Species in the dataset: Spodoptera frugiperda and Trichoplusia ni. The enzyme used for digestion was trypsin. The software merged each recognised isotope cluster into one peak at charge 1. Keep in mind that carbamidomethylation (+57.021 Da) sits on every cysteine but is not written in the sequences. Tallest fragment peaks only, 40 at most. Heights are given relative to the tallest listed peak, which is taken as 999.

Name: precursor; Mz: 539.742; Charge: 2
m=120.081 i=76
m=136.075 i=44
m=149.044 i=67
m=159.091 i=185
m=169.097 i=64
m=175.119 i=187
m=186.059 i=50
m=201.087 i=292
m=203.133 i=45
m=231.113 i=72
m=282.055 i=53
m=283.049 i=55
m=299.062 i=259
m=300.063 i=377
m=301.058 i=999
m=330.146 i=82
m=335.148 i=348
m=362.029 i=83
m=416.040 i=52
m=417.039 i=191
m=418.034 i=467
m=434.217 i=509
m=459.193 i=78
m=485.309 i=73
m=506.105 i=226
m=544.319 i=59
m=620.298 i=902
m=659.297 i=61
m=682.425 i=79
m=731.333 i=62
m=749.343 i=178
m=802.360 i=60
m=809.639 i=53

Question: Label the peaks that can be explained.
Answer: 175.119: y1 +R, 335.148: y2 +C, 434.217: y3 +V, 620.298: y4 +W, 749.343: y5 +E, 330.146: b3 +[Gln->pyro-Glu]-QFA, 459.193: b4 +E, 731.333: y5-H2O, 802.360: y6-H2O, 231.113: a2, 201.087: int. AE, 120.081: imm(F), 159.091: imm(W)

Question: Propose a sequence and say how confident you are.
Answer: [Gln->pyro-Glu]-QFAEWVCR (prob. 0.99)